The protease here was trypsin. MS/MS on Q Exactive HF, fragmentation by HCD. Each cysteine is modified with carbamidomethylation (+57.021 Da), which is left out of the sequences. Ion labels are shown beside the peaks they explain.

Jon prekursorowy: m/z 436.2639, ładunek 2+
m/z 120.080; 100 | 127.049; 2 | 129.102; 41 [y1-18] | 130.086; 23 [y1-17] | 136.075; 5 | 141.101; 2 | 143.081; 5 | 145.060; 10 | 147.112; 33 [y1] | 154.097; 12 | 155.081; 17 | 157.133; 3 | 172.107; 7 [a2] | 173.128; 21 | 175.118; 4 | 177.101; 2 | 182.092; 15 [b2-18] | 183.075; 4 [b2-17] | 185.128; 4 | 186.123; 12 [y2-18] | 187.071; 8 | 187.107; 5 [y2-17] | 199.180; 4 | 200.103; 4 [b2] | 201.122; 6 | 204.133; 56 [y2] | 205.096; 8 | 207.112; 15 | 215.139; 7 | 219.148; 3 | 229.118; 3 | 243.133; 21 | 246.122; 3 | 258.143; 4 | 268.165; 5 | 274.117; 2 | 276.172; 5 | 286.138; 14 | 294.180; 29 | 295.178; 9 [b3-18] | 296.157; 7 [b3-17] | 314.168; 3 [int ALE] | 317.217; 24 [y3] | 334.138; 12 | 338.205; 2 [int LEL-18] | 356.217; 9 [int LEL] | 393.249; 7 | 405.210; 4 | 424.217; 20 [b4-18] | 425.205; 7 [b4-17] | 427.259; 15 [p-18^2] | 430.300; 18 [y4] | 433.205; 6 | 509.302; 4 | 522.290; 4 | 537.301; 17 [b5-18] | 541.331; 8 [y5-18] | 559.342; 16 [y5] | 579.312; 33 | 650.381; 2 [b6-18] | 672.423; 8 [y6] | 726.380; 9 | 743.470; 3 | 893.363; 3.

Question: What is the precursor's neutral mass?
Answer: That works out to 870.513 Da: (m/z − 1.00728) × 2.

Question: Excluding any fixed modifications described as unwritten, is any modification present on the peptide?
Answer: Negative.

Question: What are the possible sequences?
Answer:
#1 QALELLGK: 0.99